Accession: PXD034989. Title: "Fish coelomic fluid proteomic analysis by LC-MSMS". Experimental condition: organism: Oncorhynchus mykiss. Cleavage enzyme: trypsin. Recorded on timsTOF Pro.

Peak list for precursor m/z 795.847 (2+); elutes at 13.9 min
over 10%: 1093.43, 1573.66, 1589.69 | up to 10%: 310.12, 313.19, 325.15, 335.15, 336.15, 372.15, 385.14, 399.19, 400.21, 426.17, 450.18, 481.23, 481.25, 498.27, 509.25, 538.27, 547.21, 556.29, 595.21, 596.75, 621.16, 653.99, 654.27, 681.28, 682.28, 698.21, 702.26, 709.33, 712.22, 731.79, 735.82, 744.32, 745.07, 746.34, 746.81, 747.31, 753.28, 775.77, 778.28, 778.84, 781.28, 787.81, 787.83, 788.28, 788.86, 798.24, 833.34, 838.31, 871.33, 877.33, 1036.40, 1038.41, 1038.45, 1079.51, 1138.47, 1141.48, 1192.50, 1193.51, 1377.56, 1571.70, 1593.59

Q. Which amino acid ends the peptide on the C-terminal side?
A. R (arginine).

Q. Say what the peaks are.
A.
y2	335.15
b4	399.19
y3	450.18
b5-17	481.25
b5	498.27
b6-17	538.27
y10(2+)	547.21
y11(2+)	596.75
y6	781.28
y7	838.31
y9	1036.40
y10	1093.43
y11	1192.50
y11 isotope	1193.51
y13	1377.56

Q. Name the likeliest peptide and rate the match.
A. VNANVGPTGDESDC(cam)R [99%]

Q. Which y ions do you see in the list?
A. y2, y3, y6, y7, y9, y10, y11 and y13.

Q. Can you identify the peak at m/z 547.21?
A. m/z 547.21: y10(2+), the last 10 residues (GPTGDESDCR), charge 2+.

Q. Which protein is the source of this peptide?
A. ferroxidase (f5, A0A8K9Y3R7, Oncorhynchus mykiss), residues 1612 to 1626; the same sequence is also encoded elsewhere (other genes: 1).

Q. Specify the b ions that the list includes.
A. b4 and b5.